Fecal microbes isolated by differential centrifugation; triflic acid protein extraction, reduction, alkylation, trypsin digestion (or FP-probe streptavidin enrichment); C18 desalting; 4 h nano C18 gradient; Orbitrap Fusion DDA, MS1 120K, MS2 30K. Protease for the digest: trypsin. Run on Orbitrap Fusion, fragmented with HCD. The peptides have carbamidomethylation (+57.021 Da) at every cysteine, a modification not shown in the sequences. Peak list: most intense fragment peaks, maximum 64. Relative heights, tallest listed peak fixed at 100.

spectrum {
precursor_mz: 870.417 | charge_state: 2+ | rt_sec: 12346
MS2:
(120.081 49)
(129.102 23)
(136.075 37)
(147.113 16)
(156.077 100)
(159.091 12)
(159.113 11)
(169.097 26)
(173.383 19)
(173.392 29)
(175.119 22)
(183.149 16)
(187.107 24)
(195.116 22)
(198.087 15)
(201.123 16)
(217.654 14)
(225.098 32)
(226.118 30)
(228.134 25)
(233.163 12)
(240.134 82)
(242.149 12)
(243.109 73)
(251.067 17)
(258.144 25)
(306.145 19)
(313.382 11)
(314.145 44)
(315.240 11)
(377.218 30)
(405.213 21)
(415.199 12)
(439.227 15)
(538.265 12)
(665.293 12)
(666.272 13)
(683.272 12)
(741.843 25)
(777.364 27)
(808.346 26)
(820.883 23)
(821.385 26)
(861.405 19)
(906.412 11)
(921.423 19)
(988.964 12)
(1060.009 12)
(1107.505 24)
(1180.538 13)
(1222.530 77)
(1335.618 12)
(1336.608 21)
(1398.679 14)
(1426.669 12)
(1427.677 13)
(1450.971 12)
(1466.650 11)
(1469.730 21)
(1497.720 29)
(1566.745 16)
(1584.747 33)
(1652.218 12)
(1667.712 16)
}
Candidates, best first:
* VSAFIDWIEETIASH with a sodium ion in place of a proton (+21.982 Da) (unlocalised), probable
Peaks accounted for: 156.077 [y1], 240.134 [b3-H2O], 1222.530 [y10], 243.109 [y2], 120.081 [immonium F], 314.145 [y3], 1584.747 [b14], 225.098 [y2-H2O], 377.218 [a4], 1497.720 [b13], 777.364 [y13++], 821.385 [y14++ isotope], 169.097 [b2-H2O], 808.346 [y7], 741.843 [y12++], 258.144 [b3], 1107.505 [y9], 187.107 [b2], 820.883 [y14++], 1469.730 [a13], 405.213 [b4], 921.423 [y8], 861.405 [precursor-H2O++], 306.145 [internal-SAF], 1566.745 [b14-H2O], 1398.679 [a12], 1427.677 [b12 isotope], 1335.618 [y11], 159.091 [immonium W], 415.199 [internal-IDW], 1426.669 [b12], 159.113 [a2]